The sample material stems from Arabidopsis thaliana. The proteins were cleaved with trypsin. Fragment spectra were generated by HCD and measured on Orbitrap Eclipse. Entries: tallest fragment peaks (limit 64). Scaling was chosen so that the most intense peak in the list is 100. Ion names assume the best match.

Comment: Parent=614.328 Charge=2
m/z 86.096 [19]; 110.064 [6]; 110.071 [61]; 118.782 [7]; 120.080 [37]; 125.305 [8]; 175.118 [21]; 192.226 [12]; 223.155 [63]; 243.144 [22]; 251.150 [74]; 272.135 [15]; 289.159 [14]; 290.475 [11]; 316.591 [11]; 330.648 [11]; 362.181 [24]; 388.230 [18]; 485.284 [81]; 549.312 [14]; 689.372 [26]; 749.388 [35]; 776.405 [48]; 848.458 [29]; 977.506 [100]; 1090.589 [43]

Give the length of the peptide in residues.
Number of residues: 11.

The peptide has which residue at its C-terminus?
That is arginine (R).

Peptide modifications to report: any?
No modification to report.

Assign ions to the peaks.
y1 +R = 175.118; y3 +GG = 289.159; y5 +FL = 549.312; y7 +AE = 749.388; y8 +V = 848.458; y9 +E = 977.506; y10 +L = 1090.589; b2 +HL = 251.150; y3-NH3 = 272.135; b3-H2O = 362.181; a2 = 223.155; L/I immonium = 86.096; H immonium = 110.071; F immonium = 120.080

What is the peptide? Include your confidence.
#1 HLEVAEFLGGR | almost certain

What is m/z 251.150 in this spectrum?
The ion at m/z 251.150 is b2, corresponding to the first 2 residues (HL), charge 1+.

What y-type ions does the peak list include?
y1, y3, y5, y7, y8, y9 and y10.

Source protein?
Damage-control phosphatase At2g17340 (At2g17340, Q949P3), residues 344 to 354; it is shared, with other genes numbering 2.

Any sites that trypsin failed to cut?
Zero missed sites.